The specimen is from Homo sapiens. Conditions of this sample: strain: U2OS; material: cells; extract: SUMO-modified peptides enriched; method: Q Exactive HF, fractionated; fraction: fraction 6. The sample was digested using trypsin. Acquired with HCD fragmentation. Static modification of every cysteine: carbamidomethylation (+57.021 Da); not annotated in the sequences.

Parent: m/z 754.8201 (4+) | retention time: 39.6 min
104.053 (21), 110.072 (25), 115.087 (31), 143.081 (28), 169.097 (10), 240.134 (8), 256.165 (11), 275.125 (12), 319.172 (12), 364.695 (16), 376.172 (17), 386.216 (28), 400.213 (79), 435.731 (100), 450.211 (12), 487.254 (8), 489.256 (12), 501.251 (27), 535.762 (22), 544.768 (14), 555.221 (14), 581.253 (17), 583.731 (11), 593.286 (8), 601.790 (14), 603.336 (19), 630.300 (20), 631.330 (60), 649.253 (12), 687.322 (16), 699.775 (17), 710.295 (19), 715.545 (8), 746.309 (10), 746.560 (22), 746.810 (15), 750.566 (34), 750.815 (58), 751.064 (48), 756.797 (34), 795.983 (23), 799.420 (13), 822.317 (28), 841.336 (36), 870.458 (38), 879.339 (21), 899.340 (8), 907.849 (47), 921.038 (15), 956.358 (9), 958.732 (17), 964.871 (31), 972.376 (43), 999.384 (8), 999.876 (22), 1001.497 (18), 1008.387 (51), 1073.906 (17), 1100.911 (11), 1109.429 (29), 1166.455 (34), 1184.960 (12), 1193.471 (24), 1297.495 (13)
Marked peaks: y3 = 319.172 | y4 = 450.211 | y5 = 581.253 | y6 = 710.295 | y7 = 841.336 | y8 = 972.376 | y9 = 1109.429 | y9 2+ = 555.221 | y10 = 1166.455 | y10 2+ = 583.731 | y11 = 1297.495 | y11 2+ = 649.253 | y12 2+ = 699.775 | y13 2+ = 756.797 | y14 2+ = 822.317 | y15 2+ = 879.339 | y16 2+ = 907.849 | y17 2+ = 964.871 | y18 2+ = 1008.387 | y19 2+ = 1073.906 | y22 2+ = 1193.471 | y22 3+ = 795.983 | y25 3+ = 921.038 | y26 3+ = 958.732 | b2 = 143.081 | b3 = 256.165 | b6 = 631.330 | b7 2+ = 364.695 | b8 = 799.420 | b8 2+ = 400.213 | b9 = 870.458 | b9 2+ = 435.731 | b10 = 1001.497 | b10 2+ = 501.251 | b11 2+ = 544.768 | b12 2+ = 601.790 | b13 2+ = 630.300 | b14 2+ = 687.322 | y16-NH3 2+ = 899.340 | y17-NH3 2+ = 956.358 | y18-H2O 2+ = 999.384 | y18-NH3 2+ = 999.876 | y20-NH3 2+ = 1100.911 | y22-NH3 2+ = 1184.960 | b11-H2O 2+ = 535.762 | a2 = 115.087 | a6 = 603.336 | precursor-NH3 4+ = 750.566 | int(PA) = 169.097 | int(PAA) = 240.134 | int(HH) = 275.125 | int(THH) = 376.172 | int(LTHH) = 489.256 | imm(M) = 104.053 | imm(H) = 110.072 | precursor-NH3 4+ isotope = 750.815 | precursor-NH3 4+ 2nd isotope = 751.064
Proposed sequence: AALTHHPAAMSNGNMNTMGHMMEMMGSR
How sure: 99%
Molecular formula: C119H194N40O38S7
Precursor error: -0.3 ppm
Intensity explained: 93%
Bond coverage: 22 of 27
Protein: Cyclic AMP-responsive element-binding protein 5 (CREB5, Q02930)
Organism: Homo sapiens
Precursor neutral mass: 3015.251 Da